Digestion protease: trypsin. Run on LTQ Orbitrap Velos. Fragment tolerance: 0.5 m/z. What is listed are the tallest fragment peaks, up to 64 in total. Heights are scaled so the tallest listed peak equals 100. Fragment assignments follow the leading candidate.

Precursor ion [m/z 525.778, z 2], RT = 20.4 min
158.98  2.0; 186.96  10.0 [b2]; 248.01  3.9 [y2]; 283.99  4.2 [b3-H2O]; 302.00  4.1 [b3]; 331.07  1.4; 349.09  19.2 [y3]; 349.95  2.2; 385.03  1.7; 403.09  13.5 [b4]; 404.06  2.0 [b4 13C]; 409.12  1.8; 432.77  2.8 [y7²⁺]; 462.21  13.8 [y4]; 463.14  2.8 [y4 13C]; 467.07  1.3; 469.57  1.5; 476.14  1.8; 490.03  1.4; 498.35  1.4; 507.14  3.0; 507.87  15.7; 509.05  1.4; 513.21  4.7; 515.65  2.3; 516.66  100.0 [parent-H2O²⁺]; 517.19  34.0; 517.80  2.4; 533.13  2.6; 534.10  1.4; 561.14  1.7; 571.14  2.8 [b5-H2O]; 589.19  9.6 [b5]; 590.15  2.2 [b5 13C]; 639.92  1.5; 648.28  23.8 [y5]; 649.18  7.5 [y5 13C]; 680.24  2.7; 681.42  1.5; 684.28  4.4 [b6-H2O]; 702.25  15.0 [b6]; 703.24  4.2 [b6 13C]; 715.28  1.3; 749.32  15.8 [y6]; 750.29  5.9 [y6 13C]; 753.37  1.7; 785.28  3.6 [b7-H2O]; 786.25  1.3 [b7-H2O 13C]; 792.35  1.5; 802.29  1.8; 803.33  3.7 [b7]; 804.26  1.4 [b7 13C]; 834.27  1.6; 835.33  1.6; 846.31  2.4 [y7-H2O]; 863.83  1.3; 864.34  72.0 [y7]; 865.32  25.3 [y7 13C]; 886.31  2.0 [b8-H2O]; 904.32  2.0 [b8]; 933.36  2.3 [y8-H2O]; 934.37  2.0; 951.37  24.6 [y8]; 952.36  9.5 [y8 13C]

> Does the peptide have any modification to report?
Negative.

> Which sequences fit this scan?
VSDTWITTK
Match probability: 99%

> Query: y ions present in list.
y2, y3, y4, y5, y6, y7 and y8.

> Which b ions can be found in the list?
b2, b3, b4, b5, b6, b7 and b8.

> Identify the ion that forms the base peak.
The peak at m/z 516.66 is assigned to parent-H2O²⁺, which represents the whole peptide after loss of water.

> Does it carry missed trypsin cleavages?
The peptide contains none.